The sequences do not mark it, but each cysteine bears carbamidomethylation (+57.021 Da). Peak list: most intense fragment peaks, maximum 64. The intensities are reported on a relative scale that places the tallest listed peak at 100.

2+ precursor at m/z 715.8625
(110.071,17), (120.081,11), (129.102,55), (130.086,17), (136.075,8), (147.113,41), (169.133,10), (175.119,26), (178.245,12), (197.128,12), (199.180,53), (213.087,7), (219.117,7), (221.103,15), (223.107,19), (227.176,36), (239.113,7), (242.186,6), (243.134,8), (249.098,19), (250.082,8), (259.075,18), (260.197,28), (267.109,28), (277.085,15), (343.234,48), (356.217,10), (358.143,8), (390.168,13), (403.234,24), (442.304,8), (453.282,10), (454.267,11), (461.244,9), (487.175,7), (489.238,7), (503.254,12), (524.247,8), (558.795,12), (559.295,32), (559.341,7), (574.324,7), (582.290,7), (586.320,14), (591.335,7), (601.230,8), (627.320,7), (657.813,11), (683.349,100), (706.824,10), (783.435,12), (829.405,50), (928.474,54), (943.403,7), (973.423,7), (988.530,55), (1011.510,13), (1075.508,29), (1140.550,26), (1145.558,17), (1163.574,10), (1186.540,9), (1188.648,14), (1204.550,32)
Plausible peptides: {"ILEM(ox)VNEDQPVK": 0.99}
Modifications: oxidation on M4; Calculated mass: 1429.7123 Da; Error: -1.3 ppm; Matched intensity: 46%; Bonds covered: 7 of 11; Residues the ladder does not order: N6-E7, D8-Q9, P10-V11
Explained peaks: 147.11 y1, 343.23 y3, 586.32 y5, 829.41 y7, 928.47 y8, 1075.51 y9, 1204.55 y10, 227.18 b2, 356.22 b3, 503.25 b4, 129.10 y1-H2O, 130.09 y1-NH3, 453.28 y4-H2O, 454.27 y4-NH3, 1011.51 y9-CH4SO, 1140.55 y10-CH4SO, 1186.54 y10-H2O, 943.40 b8-NH3, 199.18 a2, 390.17 int(LEM(ox)), 487.18 int(NEDQ), 489.24 int(LEM(ox)V)
Likely interfering peptide: KITVPNSVTTIEK [z=2] - 242.19 b2, 442.30 b4, 591.34 y5, 988.53 y9, 1188.65 y11

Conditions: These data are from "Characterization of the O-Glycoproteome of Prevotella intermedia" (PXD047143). Organism: Prevotella intermedia ATCC 25611 = DSM 20706. Conditions of this sample: strain: ATCC 25611. Proteolytic enzyme: trypsin. MS used: Orbitrap Fusion Lumos.